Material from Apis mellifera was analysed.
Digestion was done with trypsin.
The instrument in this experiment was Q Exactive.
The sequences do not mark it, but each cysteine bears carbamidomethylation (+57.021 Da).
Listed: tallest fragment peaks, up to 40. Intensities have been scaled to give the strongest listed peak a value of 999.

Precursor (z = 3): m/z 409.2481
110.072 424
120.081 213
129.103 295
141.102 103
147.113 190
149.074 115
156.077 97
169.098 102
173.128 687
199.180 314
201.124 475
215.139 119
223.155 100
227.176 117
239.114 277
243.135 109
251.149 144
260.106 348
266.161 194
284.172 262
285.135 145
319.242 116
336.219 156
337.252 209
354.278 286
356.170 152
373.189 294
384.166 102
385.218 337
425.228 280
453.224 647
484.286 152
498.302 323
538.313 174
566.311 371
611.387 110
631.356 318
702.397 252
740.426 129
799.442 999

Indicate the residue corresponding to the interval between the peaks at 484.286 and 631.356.
A residue mass of 147.068, that of phenylalanine (F), matches the observed gap of 147.070.

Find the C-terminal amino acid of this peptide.
K (lysine).

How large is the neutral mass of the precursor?
Neutral mass = 3 × (m/z − 1.00728) = 1224.722 Da.

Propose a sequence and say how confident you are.
* ISLIPAFHISK (near certain, 99%)

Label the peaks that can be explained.
147.113 [y1], 484.286 [y4], 631.356 [y5], 702.397 [y6], 799.442 [y7], 201.124 [b2], 129.103 [y1-H2O], 173.128 [a2], 356.170 [internal AFH], 453.224 [internal PAFH], 566.311 [internal PAFHI], 110.072 [immonium H], 120.081 [immonium F]
Apparently also in the isolation window: MQLLEIITHK (3+), giving 260.106 [b2], 284.172 [y2], 373.189 [b3], 385.218 [y3], 498.302 [y4], 611.387 [y5], 740.426 [y6]